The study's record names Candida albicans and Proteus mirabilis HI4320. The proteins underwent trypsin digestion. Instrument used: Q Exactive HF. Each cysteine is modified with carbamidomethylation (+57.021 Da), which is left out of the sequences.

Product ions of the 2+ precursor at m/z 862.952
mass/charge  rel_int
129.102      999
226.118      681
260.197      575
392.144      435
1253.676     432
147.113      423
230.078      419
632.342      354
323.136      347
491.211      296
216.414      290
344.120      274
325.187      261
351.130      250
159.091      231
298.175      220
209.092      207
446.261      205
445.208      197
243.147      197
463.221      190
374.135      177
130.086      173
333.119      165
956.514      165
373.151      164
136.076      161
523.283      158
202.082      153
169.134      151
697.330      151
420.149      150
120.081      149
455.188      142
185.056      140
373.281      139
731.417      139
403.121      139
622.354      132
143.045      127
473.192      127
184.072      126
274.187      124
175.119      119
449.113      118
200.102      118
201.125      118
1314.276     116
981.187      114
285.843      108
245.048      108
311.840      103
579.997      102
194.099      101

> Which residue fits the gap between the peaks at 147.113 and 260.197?
Here the gap is 113.084, a match for leucine or isoleucine (L/I) with its residue mass of 113.084.

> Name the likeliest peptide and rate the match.
NDNKPLSPQVWADLK
Posterior probability: 99%

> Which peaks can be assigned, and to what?
y_1-H2O = 129.102; y_1-NH3 = 130.086; y_1 = 147.113; imm(W) = 159.091; a_2 = 202.082; b_2 = 230.078; y_2 = 260.197; int. PLS = 298.175; int. PQV = 325.187; b_3 = 344.120; int. WAD = 373.151; y_4 = 446.261; b_4-NH3 = 455.188; int. PLSPQ = 523.283; int. PLSPQV = 622.354; y_5 = 632.342; int. PQVWAD = 697.330; y_6 = 731.417; y_8 = 956.514; y_11 = 1253.676

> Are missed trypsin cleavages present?
None were missed.

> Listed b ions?
b2 and b3.

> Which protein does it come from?
Phosphoenolpyruvate carboxykinase (ATP) (pckA, B4F025, Proteus mirabilis), residues 91 to 105.

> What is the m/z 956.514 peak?
m/z 956.514 represents y_8, namely the last 8 residues (PQVWADLK), charge 1+.